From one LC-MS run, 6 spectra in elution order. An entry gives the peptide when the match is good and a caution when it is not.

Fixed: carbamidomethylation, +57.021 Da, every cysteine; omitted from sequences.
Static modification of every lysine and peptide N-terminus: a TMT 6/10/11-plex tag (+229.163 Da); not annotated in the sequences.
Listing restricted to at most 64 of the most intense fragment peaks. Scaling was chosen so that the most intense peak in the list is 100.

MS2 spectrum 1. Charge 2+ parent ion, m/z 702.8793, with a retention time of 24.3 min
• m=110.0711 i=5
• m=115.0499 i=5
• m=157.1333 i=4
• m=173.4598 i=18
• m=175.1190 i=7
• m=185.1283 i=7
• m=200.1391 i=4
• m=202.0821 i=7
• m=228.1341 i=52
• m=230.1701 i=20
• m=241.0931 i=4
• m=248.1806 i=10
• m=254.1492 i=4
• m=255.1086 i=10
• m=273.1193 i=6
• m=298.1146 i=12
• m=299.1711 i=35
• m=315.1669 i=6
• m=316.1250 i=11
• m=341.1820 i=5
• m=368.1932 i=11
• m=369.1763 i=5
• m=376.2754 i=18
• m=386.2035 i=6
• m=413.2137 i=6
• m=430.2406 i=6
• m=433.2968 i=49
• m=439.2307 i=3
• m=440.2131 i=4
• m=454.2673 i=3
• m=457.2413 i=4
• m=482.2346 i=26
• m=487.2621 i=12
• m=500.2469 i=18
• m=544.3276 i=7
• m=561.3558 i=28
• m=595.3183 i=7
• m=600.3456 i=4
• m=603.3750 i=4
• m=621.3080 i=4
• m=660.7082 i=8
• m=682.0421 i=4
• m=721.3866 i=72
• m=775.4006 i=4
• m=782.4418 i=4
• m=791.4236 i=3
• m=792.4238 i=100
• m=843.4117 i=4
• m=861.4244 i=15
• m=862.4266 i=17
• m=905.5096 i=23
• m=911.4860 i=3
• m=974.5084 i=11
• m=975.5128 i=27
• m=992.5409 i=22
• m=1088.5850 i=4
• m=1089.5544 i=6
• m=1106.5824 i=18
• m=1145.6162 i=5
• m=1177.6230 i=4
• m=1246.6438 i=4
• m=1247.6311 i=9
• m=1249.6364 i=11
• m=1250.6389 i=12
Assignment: TYEGYWK (prob. 90%)
Monoisotopic mass: 1403.7491 Da
Mass error: -3.6 ppm
Share of listed intensity explained: 7%
Organism: Homo sapiens
Precursor neutral mass: 1403.744 Da
Peak annotations:
376.2754  y1 +K
782.4418  y4 +GYW
911.4860  y5 +E
843.4117  b5
595.3183  a3
230.1701  whole tag

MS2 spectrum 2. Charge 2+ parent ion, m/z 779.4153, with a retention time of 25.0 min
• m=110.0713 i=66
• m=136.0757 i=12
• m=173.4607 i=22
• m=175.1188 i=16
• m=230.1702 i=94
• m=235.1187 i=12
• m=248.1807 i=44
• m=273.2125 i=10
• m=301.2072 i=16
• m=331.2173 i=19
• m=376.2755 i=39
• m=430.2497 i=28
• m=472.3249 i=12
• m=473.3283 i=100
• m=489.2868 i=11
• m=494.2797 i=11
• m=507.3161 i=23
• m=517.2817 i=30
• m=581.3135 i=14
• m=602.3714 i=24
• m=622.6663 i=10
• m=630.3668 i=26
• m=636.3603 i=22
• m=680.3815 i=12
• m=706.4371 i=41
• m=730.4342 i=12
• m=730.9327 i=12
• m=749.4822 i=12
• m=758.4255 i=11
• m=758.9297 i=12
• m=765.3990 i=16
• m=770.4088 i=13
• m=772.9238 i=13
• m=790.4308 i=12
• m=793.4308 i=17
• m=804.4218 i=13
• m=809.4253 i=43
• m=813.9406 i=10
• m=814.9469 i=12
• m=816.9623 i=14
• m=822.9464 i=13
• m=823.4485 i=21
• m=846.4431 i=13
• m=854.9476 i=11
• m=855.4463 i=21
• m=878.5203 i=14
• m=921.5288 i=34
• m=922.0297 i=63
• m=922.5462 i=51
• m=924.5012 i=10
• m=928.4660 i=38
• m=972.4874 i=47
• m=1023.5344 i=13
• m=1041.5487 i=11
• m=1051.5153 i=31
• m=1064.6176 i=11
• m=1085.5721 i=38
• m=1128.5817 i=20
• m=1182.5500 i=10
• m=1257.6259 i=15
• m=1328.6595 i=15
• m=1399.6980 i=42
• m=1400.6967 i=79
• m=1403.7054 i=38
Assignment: AESIYEEMK (prob. 99%)
Monoisotopic mass: 1556.8162 Da
Mass error: -0.1 ppm
Share of listed intensity explained: 33%
Organism: Homo sapiens
Precursor neutral mass: 1556.816 Da
Peak annotations:
376.2755  y1 +K
507.3161  y2 +M
636.3603  y3 +E
765.3990  y4 +E
928.4660  y5 +Y
1041.5487  y6 +I
1128.5817  y7 +S
1257.6259  y8 +E
301.2072  b1 +A
430.2497  b2 +E
517.2817  b3 +S
630.3668  b4 +I
793.4308  b5 +Y
1051.5153  b7 +EE
1182.5500  b8 +M
1023.5344  y6-18
273.2125  a1
489.2868  a3
602.3714  a4
770.4088  precursor-18^2+
136.0757  imm Y
230.1702  whole tag
Probably co-isolated: TYSVEYLPK/2 at m/z 779.45, with y2 473.3283, b2 494.2797, b3 581.3135, b4 680.3815, b5 809.4253, y5 878.5203, b6 972.4874, y7 1064.6176, b7 1085.5721

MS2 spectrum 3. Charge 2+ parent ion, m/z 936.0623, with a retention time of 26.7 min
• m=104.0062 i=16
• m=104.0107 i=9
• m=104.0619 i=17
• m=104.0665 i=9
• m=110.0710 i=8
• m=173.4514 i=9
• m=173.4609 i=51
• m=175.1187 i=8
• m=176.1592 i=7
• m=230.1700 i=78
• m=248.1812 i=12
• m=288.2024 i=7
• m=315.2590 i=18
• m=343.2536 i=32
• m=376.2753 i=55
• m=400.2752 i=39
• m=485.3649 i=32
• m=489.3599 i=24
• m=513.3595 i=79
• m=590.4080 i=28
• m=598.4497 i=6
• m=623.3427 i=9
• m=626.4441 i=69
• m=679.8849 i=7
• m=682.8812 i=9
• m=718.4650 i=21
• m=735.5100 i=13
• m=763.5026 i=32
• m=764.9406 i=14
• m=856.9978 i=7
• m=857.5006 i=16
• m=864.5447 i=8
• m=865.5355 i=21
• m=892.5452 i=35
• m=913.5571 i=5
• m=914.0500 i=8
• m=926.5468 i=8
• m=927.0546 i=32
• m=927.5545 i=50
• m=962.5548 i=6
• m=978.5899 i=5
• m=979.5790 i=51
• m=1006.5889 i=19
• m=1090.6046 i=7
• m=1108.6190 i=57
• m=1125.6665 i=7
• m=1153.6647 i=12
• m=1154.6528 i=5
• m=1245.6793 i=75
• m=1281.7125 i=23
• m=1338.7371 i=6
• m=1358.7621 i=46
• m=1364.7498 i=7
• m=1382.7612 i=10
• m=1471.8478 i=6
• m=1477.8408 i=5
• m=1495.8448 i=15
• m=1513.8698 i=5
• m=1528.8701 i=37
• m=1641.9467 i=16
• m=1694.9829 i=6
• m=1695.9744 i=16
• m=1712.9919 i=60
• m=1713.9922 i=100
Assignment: IGILHENFQTLK (prob. 99%)
Monoisotopic mass: 1870.1082 Da
Mass error: +1.0 ppm
Share of listed intensity explained: 73%
Organism: Homo sapiens
Precursor neutral mass: 1870.110 Da
Peak annotations:
376.2753  y1 +K
489.3599  y2 +L
590.4080  y3 +T
718.4650  y4 +Q
865.5355  y5 +F
979.5790  y6 +N
1108.6190  y7 +E
1245.6793  y8 +H
623.3427  y8^2+
1358.7621  y9 +L
679.8849  y9^2+
1471.8478  y10 +I
1528.8701  y11 +G
764.9406  y11^2+
343.2536  b1 +I
400.2752  b2 +G
513.3595  b3 +I
626.4441  b4 +L
763.5026  b5 +H
892.5452  b6 +E
1006.5889  b7 +N
1153.6647  b8 +F
1281.7125  b9 +Q
1382.7612  b10 +T
1495.8448  b11 +L
962.5548  y6-17
1090.6046  y7-18
1364.7498  b10-18
682.8812  b10-18^2+
1477.8408  b11-18
315.2590  a1
485.3649  a3
598.4497  a4
735.5100  a5
864.5447  a6
978.5899  a7
1125.6665  a8
927.0546  precursor-18^2+
927.5545  precursor-17^2+
110.0710  imm H
230.1700  whole tag

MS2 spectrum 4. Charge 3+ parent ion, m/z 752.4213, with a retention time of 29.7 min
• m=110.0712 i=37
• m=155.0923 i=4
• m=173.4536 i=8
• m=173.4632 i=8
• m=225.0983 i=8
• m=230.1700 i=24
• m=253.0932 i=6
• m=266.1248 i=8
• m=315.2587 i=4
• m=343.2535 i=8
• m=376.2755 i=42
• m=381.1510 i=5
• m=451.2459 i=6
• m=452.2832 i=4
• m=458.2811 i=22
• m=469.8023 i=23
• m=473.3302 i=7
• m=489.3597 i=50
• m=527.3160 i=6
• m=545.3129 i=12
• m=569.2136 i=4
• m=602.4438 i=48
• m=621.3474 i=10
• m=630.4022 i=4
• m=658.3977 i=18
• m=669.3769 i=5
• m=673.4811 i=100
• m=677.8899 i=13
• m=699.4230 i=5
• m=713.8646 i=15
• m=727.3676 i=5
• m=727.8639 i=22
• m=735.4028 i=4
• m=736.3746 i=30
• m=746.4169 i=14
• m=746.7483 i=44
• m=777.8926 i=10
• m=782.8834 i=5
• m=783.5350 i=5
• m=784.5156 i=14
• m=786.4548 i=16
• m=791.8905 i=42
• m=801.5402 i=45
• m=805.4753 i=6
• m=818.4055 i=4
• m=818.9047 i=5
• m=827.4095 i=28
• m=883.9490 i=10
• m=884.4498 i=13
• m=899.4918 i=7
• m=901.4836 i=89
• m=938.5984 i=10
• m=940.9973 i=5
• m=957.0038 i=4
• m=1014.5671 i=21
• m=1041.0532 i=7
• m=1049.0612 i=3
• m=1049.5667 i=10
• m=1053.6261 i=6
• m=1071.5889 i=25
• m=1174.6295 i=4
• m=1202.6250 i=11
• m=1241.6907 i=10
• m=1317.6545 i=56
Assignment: LDSLQDIGMDHQALLK (prob. 99%)
Monoisotopic mass: 2254.2397 Da
Mass error: +1.1 ppm
Share of listed intensity explained: 87%
Organism: Homo sapiens
Precursor neutral mass: 2254.242 Da
Peak annotations:
376.2755  y1 +K
489.3597  y2 +L
602.4438  y3 +L
673.4811  y4 +A
801.5402  y5 +Q
938.5984  y6 +H
469.8023  y6^2+
1053.6261  y7 +D
527.3160  y7^2+
1241.6907  y9 +GM
621.3474  y9^2+
677.8899  y10^2+ +I
735.4028  y11^2+ +D
899.4918  y14^2+ +SLQ
957.0038  y15^2+ +D
343.2535  b1 +L
458.2811  b2 +D
545.3129  b3 +S
658.3977  b4 +L
786.4548  b5 +Q
901.4836  b6 +D
1014.5671  b7 +I
1071.5889  b8 +G
1202.6250  b9 +M
1317.6545  b10 +D
727.8639  b11^2+ +H
791.8905  b12^2+ +Q
827.4095  b13^2+ +A
883.9490  b14^2+ +L
784.5156  y5-17
669.3769  y10-17^2+
884.4498  b6-17
782.8834  b12-18^2+
818.4055  b13-18^2+
315.2587  a1
630.4022  a4
1174.6295  a9
746.4169  precursor-18^3+
746.7483  precursor-17^3+
225.0983  DH-28 internal
253.0932  DH internal
266.1248  HQ internal
381.1510  DHQ internal
110.0712  imm H
230.1700  whole tag
818.9047  b13-18^2+ 13C

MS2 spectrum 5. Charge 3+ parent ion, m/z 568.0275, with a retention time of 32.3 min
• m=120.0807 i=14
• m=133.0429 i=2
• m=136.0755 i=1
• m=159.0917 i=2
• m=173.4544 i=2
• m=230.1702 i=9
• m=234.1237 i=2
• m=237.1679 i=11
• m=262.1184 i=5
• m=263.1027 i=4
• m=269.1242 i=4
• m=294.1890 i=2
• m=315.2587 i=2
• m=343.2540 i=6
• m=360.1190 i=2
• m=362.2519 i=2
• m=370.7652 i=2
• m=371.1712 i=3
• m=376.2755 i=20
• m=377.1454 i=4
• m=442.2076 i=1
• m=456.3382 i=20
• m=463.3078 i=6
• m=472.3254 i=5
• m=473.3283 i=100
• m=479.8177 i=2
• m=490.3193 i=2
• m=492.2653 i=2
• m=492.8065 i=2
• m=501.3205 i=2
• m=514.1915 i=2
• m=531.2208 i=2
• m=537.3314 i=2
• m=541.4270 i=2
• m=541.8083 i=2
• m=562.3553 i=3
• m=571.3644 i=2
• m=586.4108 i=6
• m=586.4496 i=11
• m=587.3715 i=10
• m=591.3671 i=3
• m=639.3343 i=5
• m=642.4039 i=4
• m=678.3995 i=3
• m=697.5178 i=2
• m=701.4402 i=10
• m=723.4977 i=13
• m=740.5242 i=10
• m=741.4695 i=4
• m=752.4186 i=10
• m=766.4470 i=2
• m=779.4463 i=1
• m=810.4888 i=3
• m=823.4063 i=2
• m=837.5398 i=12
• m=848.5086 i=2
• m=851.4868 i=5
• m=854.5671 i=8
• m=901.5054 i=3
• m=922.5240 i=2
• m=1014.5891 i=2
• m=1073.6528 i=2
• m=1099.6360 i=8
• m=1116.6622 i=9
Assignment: IIREIFPDIK (prob. 70%) or IIREIFDPIK (prob. 25%)
These differ by one swap of neighbours.
Precursor neutral mass: 1701.061 Da
Peak annotations for the leading candidate:
376.2755  y1 +K
701.4402  y4 +PDI
848.5086  y5 +F
343.2540  b1 +I
456.3382  b2 +I
854.5671  b5 +REI
501.3205  b6^2+ +F
837.5398  b5-17
492.8065  b6-17^2+
315.2587  a1
562.3553  precursor-17^3+
120.0807  imm F
230.1702  whole tag

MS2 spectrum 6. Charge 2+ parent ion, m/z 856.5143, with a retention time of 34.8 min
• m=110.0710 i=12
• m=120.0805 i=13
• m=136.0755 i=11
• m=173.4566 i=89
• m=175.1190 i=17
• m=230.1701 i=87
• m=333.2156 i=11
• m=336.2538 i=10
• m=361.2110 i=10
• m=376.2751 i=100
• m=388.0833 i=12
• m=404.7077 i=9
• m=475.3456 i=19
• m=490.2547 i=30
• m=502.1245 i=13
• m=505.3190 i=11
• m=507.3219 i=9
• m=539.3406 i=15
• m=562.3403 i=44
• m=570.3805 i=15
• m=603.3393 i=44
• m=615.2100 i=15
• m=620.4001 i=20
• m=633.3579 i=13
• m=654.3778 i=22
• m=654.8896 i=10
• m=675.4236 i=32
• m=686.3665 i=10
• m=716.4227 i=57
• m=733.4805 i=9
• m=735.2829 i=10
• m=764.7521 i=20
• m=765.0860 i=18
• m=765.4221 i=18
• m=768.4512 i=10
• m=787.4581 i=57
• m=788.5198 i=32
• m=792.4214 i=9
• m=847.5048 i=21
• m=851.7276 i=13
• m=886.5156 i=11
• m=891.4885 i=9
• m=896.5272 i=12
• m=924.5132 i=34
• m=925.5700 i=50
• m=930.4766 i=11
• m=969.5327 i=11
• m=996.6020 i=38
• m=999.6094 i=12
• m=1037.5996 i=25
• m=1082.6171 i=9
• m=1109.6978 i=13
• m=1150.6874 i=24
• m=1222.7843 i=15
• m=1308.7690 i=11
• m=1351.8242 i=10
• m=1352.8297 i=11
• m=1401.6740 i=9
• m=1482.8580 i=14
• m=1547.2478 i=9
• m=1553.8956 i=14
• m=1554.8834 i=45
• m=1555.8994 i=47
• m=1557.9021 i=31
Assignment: MELLAHLLGEK (prob. 99%)
Monoisotopic mass: 1711.0108 Da
Mass error: +1.9 ppm
Share of listed intensity explained: 54%
Organism: Homo sapiens
Precursor neutral mass: 1711.014 Da
Peak annotations:
376.2751  y1 +K
505.3190  y2 +E
562.3403  y3 +G
675.4236  y4 +L
788.5198  y5 +L
925.5700  y6 +H
996.6020  y7 +A
1109.6978  y8 +L
1222.7843  y9 +L
1351.8242  y10 +E
361.2110  b1 +M
490.2547  b2 +E
603.3393  b3 +L
716.4227  b4 +L
787.4581  b5 +A
924.5132  b6 +H
1037.5996  b7 +L
1150.6874  b8 +L
333.2156  a1
896.5272  a6
847.5048  precursor-18^2+
110.0710  imm H
230.1701  whole tag
1352.8297  y10 13C

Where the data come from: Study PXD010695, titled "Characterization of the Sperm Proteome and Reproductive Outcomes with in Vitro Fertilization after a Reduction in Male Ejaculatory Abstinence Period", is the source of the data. The sample originates from Homo sapiens. The protease used was trypsin. Fragmentation by HCD; spectra measured on Orbitrap Fusion.